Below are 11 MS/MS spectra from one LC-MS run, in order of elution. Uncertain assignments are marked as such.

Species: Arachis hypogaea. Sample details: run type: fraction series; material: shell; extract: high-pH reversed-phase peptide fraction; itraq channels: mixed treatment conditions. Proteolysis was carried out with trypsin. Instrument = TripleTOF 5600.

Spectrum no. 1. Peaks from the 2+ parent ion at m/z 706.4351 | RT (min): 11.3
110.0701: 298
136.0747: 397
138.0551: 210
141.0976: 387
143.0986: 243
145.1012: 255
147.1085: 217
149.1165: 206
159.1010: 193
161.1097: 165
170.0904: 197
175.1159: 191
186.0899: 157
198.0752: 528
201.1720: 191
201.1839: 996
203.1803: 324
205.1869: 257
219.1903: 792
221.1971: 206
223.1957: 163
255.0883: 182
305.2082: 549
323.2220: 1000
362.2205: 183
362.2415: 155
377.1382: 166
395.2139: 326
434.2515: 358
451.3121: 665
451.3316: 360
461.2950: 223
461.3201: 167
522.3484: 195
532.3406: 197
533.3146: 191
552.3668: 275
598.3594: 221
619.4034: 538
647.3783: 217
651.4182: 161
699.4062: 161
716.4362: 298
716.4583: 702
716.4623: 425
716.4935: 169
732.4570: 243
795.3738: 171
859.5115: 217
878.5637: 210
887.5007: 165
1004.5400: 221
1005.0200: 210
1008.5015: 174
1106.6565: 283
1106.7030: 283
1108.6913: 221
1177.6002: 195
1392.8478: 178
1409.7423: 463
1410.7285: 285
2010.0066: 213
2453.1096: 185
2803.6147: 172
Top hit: [iTRAQ8plex]-EVNIVTK[iTRAQ8plex] as its M+1 isotope
Probability: 65%
Measured neutral mass: 1410.856 Da (M+1 peak)
Interpreted peaks: tag ion at 305.2082, b(1)+ at 434.2515, y(1)+ at 451.3121, b(2)+ at 533.3146, y(2)+ at 552.3668, b(3)+ at 647.3783, y(3)+ at 651.4182, b(5)+ at 859.5115, y(5)+ at 878.5637

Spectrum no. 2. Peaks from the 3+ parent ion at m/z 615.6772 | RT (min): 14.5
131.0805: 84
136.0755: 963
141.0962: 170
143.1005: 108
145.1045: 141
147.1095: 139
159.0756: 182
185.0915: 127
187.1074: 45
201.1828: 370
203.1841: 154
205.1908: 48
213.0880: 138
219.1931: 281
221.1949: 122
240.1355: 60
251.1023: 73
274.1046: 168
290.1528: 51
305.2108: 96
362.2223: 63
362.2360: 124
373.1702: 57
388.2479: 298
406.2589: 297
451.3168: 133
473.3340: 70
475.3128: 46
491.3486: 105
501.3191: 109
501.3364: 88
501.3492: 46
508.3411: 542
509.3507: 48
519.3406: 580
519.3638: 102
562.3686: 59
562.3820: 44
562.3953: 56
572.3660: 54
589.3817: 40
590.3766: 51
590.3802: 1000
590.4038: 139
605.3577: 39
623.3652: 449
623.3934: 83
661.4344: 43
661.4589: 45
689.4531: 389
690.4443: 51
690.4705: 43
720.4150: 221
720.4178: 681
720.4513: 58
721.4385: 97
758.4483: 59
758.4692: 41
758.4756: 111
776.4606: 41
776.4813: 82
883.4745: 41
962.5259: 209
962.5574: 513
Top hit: [iTRAQ8plex]-TLAVSAN[Deamidated]YPDGK[iTRAQ8plex]
Probability: 98%
Intensity explained: 59%
Bond coverage: 10 of 11
From protein: Legume lectin domain-containing protein (Ahy_A09g041451, A0A445BCT0)
Measured neutral mass: 1844.010 Da
Order not fixed by the main ion series: A6-N7
Interpreted peaks: internal SA-CO at 131.0805, imm. Y at 136.0755, internal SA at 159.0756, internal PD-CO at 185.0915, internal VS at 187.1074, internal PD at 213.0880, internal SAN[Deamidated] at 274.1046, tag ion at 305.2108, internal VSAN[Deamidated] at 373.1702, b(1)+ at 406.2589, y(1)+ at 451.3168, a(2)+ at 491.3486, b(2)-H2O+ at 501.3364, y(2)+ at 508.3411, b(2)+ at 519.3406, a(3)+ at 562.3820, b(3)-H2O+ at 572.3660, b(3)+ at 590.3802, y(3)-H2O+ at 605.3577, y(3)+ at 623.3652, b(4)+ at 689.4531, y(4)+ at 720.4178, b(5)-H2O+ at 758.4692, b(5)+ at 776.4813, y(5)+ at 883.4745

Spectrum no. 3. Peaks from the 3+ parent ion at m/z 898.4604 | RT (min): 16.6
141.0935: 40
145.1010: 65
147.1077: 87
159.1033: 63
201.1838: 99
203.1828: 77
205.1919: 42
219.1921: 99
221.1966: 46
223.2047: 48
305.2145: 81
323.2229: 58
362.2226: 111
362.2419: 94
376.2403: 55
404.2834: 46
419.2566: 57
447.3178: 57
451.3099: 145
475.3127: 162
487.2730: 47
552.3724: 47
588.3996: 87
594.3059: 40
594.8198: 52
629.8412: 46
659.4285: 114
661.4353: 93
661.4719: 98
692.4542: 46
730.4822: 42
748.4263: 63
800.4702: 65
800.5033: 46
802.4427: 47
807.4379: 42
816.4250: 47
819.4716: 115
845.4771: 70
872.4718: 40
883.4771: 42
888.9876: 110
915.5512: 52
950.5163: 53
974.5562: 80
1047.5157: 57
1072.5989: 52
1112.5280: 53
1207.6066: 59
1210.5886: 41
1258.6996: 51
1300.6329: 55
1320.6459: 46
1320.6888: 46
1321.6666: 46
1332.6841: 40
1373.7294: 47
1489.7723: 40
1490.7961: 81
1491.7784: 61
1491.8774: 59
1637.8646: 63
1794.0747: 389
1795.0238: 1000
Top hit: [iTRAQ8plex]-RGTEAPGVDAN[Deamidated]GNSFDFTTK[iTRAQ8plex]
Probability: 60%
Could also be: [iTRAQ8plex]-RGTEAPGVDANGNSFDFTTK[iTRAQ8plex] as its M+1 isotope (confidence 15%); [iTRAQ8plex]-RGTEAPGVDANGN[Deamidated]SFDFTTK[iTRAQ8plex] (confidence 15%)
Measured neutral mass: 2692.359 Da
Interpreted peaks for the leading candidate: tag ion at 305.2145, y(1)+ at 451.3099, b(7)++ at 487.2730, y(2)+ at 552.3724, b(10)++ at 629.8412, b(4)+ at 748.4263, y(4)+ at 800.4702, b(5)-NH3+ at 802.4427, b(5)+ at 819.4716, b(8)+ at 1072.5989, y(9)+ at 1320.6888

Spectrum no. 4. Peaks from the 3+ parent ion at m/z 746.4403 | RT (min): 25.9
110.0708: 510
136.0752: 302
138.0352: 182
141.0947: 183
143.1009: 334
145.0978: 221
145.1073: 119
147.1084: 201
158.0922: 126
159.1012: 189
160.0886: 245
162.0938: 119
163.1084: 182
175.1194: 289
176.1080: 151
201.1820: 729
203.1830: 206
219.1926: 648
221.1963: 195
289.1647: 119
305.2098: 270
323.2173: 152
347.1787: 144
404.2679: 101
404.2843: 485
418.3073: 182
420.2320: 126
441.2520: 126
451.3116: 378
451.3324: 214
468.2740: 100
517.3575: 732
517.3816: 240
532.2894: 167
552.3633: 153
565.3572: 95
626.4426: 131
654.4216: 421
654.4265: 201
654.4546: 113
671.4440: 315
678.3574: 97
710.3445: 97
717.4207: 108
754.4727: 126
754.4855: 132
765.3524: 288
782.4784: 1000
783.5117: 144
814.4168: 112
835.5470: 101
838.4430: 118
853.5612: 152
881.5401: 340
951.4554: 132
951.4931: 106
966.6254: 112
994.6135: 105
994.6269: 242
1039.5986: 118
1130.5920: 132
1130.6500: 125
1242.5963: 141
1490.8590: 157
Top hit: [iTRAQ8plex]-VLHQVLLN[Deamidated]NFTTTK[iTRAQ8plex]
Probability: 55%
Could also be: [iTRAQ8plex]-VLHQVLLNN[Deamidated]FTTTK[iTRAQ8plex] (confidence 40%)
From protein: Glycosyltransferase (Ahy_A06g030590, A0A445CWL7)
Measured neutral mass: 2236.299 Da
Interpreted peaks for the leading candidate: imm. H at 110.0708, tag ion at 305.2098, b(1)+ at 404.2843, y(1)+ at 451.3116, b(2)+ at 517.3575, y(2)+ at 552.3633, b(3)+ at 654.4216, y(4)+ at 754.4727, a(4)+ at 754.4855, b(4)+ at 782.4784, b(5)+ at 881.5401, b(6)+ at 994.6269, y(7)+ at 1130.5920

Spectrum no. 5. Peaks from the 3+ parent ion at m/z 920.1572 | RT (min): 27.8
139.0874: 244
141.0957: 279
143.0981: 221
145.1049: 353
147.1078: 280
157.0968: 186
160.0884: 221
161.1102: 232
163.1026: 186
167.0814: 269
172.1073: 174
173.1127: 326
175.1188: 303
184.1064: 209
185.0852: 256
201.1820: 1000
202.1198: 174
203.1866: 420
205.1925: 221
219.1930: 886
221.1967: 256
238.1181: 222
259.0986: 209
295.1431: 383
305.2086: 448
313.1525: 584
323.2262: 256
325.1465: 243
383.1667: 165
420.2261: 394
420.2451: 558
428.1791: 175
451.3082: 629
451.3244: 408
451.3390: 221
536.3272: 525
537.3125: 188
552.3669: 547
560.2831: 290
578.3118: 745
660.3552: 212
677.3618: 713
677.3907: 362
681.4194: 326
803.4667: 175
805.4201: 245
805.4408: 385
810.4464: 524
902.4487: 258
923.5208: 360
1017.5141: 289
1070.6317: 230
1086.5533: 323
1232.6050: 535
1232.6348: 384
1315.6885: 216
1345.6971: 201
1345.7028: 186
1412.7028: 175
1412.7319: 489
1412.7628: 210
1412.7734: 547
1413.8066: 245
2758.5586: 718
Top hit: [iTRAQ8plex]-DGTVQDPSQIPSASFLEETK[iTRAQ8plex] as its M+1 isotope
Probability: 99%
Intensity explained: 32%
Bond coverage: 12 of 19
From protein: Glycosyltransferase (Ahy_A09g042181, A0A445BF35)
Measured neutral mass: 2757.450 Da (M+1 peak)
Order not fixed by the main ion series: G2-T3, V4-Q5, D6-P7, S8-Q9, S12-F15
Interpreted peaks: internal PSQ-H2O at 295.1431, internal PSQ at 313.1525, b(1)+ at 420.2451, internal QDPS at 428.1791, y(1)+ at 451.3244, y(2)+ at 552.3669, b(3)+ at 578.3118, y(3)+ at 681.4194, b(5)+ at 805.4408, y(4)+ at 810.4464, b(6)-H2O+ at 902.4487, y(5)+ at 923.5208, b(7)+ at 1017.5141, b(8)-H2O+ at 1086.5533, b(9)+ at 1232.6050, y(9)+ at 1315.6885, b(10)+ at 1345.6971, y(10)+ at 1412.7628

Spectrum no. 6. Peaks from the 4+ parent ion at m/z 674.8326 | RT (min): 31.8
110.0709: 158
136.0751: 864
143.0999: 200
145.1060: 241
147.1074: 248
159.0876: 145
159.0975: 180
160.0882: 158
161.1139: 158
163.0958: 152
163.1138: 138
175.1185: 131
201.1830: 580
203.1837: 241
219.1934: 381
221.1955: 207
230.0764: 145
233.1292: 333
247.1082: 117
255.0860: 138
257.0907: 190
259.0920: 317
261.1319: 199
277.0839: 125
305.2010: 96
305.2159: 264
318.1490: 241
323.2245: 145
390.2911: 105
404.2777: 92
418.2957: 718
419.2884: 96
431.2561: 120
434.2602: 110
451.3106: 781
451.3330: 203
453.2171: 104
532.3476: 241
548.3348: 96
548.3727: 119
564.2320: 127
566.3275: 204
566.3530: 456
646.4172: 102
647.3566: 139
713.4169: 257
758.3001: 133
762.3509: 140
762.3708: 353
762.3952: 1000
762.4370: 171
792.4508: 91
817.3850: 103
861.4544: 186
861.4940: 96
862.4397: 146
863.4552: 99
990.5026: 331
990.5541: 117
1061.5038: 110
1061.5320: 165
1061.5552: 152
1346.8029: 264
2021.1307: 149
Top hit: [iTRAQ8plex]-INDDVEAPYGYM[Oxidation]EYFDK[iTRAQ8plex] as its M+3 isotope
Probability: 50%
Could also be: [iTRAQ8plex]-LNDDVEAPYGYM[Oxidation]EYFDK[iTRAQ8plex] as its M+3 isotope (confidence 50%)
Measured neutral mass: 2695.301 Da (M+3 peak)
Interpreted peaks for the leading candidate: imm. Y at 136.0751, b(1)+ at 418.2957, y(1)+ at 451.3106, b(2)+ at 532.3476, y(2)-H2O+ at 548.3348, y(2)+ at 566.3530, b(3)+ at 647.3566, y(3)+ at 713.4169, b(4)+ at 762.3952, b(5)+ at 861.4544, b(6)+ at 990.5026, b(7)+ at 1061.5320

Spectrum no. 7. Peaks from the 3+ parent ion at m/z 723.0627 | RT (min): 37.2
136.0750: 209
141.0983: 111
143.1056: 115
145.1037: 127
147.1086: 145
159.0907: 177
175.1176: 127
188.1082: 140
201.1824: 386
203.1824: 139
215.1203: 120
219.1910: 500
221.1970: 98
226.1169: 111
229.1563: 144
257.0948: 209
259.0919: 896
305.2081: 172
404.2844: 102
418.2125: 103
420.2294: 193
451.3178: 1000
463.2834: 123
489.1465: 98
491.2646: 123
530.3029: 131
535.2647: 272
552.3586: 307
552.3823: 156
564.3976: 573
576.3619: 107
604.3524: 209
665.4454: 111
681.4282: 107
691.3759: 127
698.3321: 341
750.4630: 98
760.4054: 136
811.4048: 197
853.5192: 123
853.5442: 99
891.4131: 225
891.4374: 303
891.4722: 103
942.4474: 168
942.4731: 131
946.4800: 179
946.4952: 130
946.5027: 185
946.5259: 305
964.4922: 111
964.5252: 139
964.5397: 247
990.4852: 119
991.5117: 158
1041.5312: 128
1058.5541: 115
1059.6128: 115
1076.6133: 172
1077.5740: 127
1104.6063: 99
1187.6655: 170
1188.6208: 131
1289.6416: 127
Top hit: [iTRAQ8plex]-DALGN[Deamidated]DVLADQWLK[iTRAQ8plex]
Probability: 75%
Measured neutral mass: 2166.166 Da
Interpreted peaks: imm. W at 159.0907, tag ion at 305.2081, b(1)+ at 420.2294, y(1)+ at 451.3178, a(2)+ at 463.2834, b(2)+ at 491.2646, y(2)+ at 564.3976, a(3)+ at 576.3619, b(3)+ at 604.3524, y(3)+ at 750.4630, b(6)+ at 891.4374, b(7)+ at 990.4852, b(10)+ at 1289.6416

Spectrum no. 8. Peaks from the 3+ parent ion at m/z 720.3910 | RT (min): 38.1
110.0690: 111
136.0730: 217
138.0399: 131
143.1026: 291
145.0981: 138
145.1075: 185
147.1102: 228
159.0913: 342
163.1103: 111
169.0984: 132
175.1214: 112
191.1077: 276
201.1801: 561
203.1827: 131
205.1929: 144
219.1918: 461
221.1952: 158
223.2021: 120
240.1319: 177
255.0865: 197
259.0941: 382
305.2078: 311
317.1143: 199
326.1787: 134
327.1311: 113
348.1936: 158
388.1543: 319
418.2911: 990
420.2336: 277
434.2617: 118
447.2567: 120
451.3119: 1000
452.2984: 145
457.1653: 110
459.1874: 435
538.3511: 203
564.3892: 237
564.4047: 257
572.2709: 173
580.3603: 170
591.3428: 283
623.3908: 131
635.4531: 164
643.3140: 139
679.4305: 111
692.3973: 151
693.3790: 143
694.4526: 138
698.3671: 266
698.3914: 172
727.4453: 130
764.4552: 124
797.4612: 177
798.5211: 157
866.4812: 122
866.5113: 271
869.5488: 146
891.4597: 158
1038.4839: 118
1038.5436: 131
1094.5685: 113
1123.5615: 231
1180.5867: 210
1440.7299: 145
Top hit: [iTRAQ8plex]-LPFGFIGPN[Deamidated]NVC[Carbamidomethyl]SK[iTRAQ8plex]
Probability: 65%
Could also be: [iTRAQ8plex]-LPFGFIGPNN[Deamidated]VC[Carbamidomethyl]SK[iTRAQ8plex] (confidence 30%)
Measured neutral mass: 2158.151 Da
Interpreted peaks for the leading candidate: b(1)+ at 418.2911, y(1)+ at 451.3119, y(2)+ at 538.3511, y(3)+ at 698.3914, y(4)+ at 797.4612, b(5)+ at 866.5113, y(7)+ at 1123.5615, y(8)+ at 1180.5867, y(10)+ at 1440.7299

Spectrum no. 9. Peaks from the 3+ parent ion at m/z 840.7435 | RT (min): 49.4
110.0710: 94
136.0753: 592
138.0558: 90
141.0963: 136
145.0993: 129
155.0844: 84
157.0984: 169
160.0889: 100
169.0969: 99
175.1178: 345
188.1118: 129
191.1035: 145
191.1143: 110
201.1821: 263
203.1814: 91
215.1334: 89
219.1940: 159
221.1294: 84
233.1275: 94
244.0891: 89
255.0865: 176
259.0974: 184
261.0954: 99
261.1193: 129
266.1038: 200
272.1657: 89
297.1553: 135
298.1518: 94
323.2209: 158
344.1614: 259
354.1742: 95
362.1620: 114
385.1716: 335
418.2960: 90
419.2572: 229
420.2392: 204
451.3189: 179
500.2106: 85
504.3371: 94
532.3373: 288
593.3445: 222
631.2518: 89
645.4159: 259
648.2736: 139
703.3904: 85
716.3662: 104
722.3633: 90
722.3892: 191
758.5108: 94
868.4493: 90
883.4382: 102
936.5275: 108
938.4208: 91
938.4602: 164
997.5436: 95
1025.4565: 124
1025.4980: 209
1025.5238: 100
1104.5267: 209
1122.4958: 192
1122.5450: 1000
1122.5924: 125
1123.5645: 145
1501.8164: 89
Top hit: YGPAQMPYTLLYPSSEEGLTFR
Probability: 90%
Intensity explained: 32%
Bond coverage: 7 of 21
Measured neutral mass: 2519.209 Da
Order not fixed by the main ion series: Y1-M6, P7-L10, L11-P13, S15-E16, G18-F21
Interpreted peaks: imm. Y at 136.0753, y(1)+ at 175.1178, internal PAQ at 297.1553, b(5)-NH3+ at 500.2106, y(5)+ at 593.3445, b(6)-NH3+ at 631.2518, b(6)+ at 648.2736, y(6)+ at 722.3892, y(8)+ at 938.4602, y(9)+ at 1025.4980, b(10)-H2O+ at 1104.5267, b(10)+ at 1122.5450

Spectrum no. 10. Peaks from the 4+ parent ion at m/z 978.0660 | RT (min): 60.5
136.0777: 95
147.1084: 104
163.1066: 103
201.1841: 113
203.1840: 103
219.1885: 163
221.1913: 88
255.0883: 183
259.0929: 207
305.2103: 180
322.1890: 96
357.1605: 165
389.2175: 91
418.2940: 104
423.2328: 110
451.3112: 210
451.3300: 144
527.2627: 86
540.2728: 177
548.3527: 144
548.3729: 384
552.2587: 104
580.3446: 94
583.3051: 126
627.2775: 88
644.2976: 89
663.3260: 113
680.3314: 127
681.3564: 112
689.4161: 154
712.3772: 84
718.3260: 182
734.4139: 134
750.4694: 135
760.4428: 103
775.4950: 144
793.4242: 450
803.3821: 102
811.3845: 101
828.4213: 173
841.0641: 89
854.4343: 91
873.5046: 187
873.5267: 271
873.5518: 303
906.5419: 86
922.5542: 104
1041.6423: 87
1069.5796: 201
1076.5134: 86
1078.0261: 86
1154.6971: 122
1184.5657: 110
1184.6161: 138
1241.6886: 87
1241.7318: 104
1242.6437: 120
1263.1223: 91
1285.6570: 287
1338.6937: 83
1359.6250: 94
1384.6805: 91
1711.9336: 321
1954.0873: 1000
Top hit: [iTRAQ8plex]-IGVN[Deamidated]AIPAIEEVNIFK[iTRAQ8plex]DDVVIQFLNPK[iTRAQ8plex]
Probability: 85%
Intensity explained: 19%
Bond coverage: 10 of 26
Measured neutral mass: 3908.235 Da
Order not fixed by the main ion series: G2-N4, P7-A8, E10-Q22, L24-N25
Interpreted peaks: tag ion at 305.2103, b(1)+ at 418.2940, y(1)+ at 451.3112, y(2)+ at 548.3729, b(4)+ at 689.4161, b(5)+ at 760.4428, y(4)+ at 775.4950, b(6)+ at 873.5267, y(5)+ at 922.5542, b(8)+ at 1041.6423, b(9)+ at 1154.6971

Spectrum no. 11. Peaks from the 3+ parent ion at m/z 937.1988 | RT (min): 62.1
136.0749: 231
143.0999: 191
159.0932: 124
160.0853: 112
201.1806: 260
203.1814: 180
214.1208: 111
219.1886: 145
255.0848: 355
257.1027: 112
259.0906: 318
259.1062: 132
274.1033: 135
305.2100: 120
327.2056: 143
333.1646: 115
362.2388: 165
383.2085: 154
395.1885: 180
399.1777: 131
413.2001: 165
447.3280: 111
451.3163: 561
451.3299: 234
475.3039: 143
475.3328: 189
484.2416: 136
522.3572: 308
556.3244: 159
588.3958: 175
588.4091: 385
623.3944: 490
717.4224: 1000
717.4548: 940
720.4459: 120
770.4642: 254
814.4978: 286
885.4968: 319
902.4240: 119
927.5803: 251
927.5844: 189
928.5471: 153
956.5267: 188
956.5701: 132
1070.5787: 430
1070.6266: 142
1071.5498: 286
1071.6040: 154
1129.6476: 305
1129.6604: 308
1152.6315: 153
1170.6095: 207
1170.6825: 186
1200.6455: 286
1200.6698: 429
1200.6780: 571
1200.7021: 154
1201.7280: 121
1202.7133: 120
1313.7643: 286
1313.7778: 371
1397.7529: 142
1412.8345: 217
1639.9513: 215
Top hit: [iTRAQ8plex]-GIIEPISDAIVNLVN[Deamidated]ADFTAK[iTRAQ8plex]
Probability: 60%
Could also be: [iTRAQ8plex]-GIIEPISDAIVN[Deamidated]LVNADFTAK[iTRAQ8plex] (confidence 15%); [iTRAQ8plex]-GIIEPISDAIVNLVNADFTAK[iTRAQ8plex] as its M+1 isotope (confidence 15%)
From protein: D-3-phosphoglycerate dehydrogenase (Ahy_B04g068939, A0A444ZB77)
Measured neutral mass: 2808.575 Da
Interpreted peaks for the leading candidate: internal SDA at 274.1033, tag ion at 305.2100, b(1)+ at 362.2388, internal PISD at 413.2001, a(2)+ at 447.3280, y(1)+ at 451.3163, internal PISDA at 484.2416, y(2)+ at 522.3572, b(3)+ at 588.3958, y(3)+ at 623.3944, b(4)+ at 717.4548, y(4)+ at 770.4642, b(5)+ at 814.4978, y(5)+ at 885.4968, b(6)+ at 927.5803, y(6)+ at 956.5267, y(7)+ at 1071.5498, b(8)+ at 1129.6476, y(8)-H2O+ at 1152.6315, y(8)+ at 1170.6095, b(9)+ at 1200.6780, b(10)+ at 1313.7643, y(10)+ at 1397.7529, b(11)+ at 1412.8345, b(13)+ at 1639.9513